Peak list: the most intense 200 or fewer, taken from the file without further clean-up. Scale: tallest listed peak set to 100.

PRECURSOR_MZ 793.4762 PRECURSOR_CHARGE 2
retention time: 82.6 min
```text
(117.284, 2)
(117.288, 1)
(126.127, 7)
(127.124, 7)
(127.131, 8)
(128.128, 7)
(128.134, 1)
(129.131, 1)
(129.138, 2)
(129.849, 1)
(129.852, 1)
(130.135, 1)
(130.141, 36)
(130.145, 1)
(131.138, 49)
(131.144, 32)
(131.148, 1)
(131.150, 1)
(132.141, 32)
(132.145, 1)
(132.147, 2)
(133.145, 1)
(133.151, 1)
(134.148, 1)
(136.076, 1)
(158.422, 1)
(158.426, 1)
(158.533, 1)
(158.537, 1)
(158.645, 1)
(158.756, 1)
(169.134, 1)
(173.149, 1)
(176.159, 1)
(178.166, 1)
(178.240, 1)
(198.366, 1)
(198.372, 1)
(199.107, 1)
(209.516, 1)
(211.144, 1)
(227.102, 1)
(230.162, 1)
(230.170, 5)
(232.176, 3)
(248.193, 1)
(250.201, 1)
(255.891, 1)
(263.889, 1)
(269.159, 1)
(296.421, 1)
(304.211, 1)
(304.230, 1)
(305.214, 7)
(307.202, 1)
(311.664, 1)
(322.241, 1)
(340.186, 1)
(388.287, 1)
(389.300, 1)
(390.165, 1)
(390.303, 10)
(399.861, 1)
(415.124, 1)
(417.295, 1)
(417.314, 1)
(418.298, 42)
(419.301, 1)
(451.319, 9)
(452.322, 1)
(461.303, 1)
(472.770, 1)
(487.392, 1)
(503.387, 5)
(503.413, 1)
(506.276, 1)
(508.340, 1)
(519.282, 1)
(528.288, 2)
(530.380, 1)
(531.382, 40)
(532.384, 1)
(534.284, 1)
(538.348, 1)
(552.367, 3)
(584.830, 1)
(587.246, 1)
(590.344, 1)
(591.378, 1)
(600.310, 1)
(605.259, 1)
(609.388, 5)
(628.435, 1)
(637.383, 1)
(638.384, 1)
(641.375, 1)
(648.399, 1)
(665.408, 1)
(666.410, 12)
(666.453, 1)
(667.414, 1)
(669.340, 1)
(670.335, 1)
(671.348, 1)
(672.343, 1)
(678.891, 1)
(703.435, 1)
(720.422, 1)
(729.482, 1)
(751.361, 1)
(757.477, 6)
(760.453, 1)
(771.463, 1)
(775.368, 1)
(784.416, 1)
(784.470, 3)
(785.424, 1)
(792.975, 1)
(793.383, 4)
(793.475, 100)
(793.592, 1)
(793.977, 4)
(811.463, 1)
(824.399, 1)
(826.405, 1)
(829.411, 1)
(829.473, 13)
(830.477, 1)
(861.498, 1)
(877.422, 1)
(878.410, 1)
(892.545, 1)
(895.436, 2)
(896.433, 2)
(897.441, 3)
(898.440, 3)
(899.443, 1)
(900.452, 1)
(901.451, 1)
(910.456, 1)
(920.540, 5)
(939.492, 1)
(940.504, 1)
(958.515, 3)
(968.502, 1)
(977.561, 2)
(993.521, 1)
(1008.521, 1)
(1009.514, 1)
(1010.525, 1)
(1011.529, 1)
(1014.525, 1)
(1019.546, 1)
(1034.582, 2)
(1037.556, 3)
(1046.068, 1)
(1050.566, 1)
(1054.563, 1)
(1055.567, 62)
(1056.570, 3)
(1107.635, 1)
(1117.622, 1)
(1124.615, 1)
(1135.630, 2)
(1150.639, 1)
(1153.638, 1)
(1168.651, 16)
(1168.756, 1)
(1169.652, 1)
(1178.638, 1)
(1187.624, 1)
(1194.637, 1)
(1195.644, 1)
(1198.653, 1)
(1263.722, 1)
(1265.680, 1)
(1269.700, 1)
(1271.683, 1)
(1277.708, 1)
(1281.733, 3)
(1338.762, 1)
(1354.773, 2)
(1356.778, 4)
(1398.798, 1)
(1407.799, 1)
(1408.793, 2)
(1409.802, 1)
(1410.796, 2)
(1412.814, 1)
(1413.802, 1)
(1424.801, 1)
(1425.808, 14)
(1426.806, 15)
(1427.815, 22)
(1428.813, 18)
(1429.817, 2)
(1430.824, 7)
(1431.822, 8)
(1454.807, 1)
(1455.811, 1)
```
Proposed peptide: [+304.2071]-LLPEYGGTK[+304.2071]
Estimated probability: 99%
Alternative assignments: -
Mods: a TMTpro tag on the N-terminus and a TMTpro tag on K9; Formula: C61[13C]14H122N12[15N]4O20; Mass error: +0.4 ppm; Share of listed intensity explained: 76%; Bond coverage: 8 of 8; Protein's organism: Homo sapiens; Neutral mass: 1584.938 Da; Peptide ends: one end was not made by the enzyme; Order not shown by the fragments: none
What each peak is: 126.13 (tag reporter), 127.12 (tag reporter), 127.13 (tag reporter), 128.13 (tag reporter), 128.13 (tag reporter), 129.13 (tag reporter), 129.14 (tag reporter), 130.14 (tag reporter), 130.14 (tag reporter), 130.15 (tag reporter), 131.14 (tag reporter), 131.14 (tag reporter), 131.15 (tag reporter), 131.15 (tag reporter), 132.14 (tag reporter), 132.15 (tag reporter), 132.15 (tag reporter), 133.15 (tag reporter), 133.15 (tag reporter), 134.15 (tag reporter), 136.08 (imm Y), 199.11 (int. PE-CO), 211.14 (int. LP), 227.10 (int. PE), 305.21 (cleaved tag), 340.19 (int. LPE), 390.17 (int. PEY), 390.30 (a1), 418.30 (b1), 419.30 (b1 13C), 451.32 (y1), 452.32 (y1 13C), 503.39 (a2), 519.28 (y7-H2O++), 528.29 (y7++), 531.38 (b2), 532.38 (b2 13C), 552.37 (y2), 584.83 (y8++), 591.38 (y3-H2O), 605.26 (int. PEYGGT), 609.39 (y3), 628.44 (b3), 648.40 (y4-H2O), 666.41 (y4), 667.41 (y4 13C), 729.48 (a4), 757.48 (b4), 784.47 (precursor-H2O++), 793.48 (precursor++), 793.98 (precursor++ 13C), 811.46 (y5-H2O), 829.47 (y5), 830.48 (y5 13C), 892.55 (a5), 920.54 (b5), 940.50 (y6-H2O), 958.52 (y6), 977.56 (b6), 1034.58 (b7), 1037.56 (y7-H2O), 1055.57 (y7), 1056.57 (y7 13C), 1107.64 (a8), 1117.62 (b8-H2O), 1135.63 (b8), 1150.64 (y8-H2O), 1168.65 (y8), 1169.65 (y8 13C)

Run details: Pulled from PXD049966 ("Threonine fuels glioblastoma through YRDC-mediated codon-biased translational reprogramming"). The biological material was derived from Homo sapiens. Sample conditions: strain: GSC456; material: glioblastoma stem cells; health: glioblastoma; fraction: 04. Digest: trypsin. Fragmentation by HCD; spectra measured on Orbitrap Fusion Lumos.